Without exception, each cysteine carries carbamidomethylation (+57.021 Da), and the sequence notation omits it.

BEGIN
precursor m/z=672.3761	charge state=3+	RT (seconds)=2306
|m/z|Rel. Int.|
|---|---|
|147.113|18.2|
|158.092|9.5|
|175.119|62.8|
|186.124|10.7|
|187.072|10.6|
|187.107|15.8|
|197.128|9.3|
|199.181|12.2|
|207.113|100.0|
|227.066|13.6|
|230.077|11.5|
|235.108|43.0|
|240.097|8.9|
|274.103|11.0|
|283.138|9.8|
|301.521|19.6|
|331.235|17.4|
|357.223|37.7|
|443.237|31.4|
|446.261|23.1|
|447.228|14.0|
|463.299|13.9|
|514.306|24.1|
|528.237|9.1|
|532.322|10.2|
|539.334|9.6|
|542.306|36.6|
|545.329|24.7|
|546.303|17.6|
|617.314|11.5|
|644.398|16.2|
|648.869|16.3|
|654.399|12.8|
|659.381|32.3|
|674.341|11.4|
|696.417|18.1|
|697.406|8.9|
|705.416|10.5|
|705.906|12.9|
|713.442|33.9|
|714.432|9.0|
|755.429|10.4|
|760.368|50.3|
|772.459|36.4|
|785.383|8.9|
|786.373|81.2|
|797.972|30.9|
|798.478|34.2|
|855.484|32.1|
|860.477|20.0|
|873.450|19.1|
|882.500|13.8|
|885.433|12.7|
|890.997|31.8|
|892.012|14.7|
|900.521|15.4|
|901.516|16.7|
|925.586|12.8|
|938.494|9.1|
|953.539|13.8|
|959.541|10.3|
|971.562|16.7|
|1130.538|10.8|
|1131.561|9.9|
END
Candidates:
#1 AYADGKIQQDLVPVSVRR, 90%
Modified residues: none; Molecular formula: C88H147N27O27; Calculated monoisotopic mass: 2014.0960 Da; Error: +5.2 ppm; Cleavages seen: 8 of 17; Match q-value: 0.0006; Source protein: Acetyl-CoA C-acyltransferase (OGH68_29140, A0ABY6IDP4); Organism: Streptomyces peucetius; Stretches of unproven order: A1-Y2, G5-K6, Q8-D10, L11-V12, P13-R17
Peak assignments:
175.119 → y1
713.442 → y6
357.223 → y6++
925.586 → y8
463.299 → y8++
648.869 → y11++
705.416 → y12++
797.972 → y14++
855.484 → y15++
890.997 → y16++
235.108 → b2
158.092 → y1-NH3
696.417 → y6-NH3
882.500 → y16-NH3++
207.113 → a2
798.478 → y14++ isotope

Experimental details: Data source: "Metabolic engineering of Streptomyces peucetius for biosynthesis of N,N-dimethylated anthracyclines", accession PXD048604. Species of origin: Streptomyces peucetius subsp. caesius. Proteolytic enzyme: trypsin. MS/MS on Q Exactive HF, fragmentation by HCD.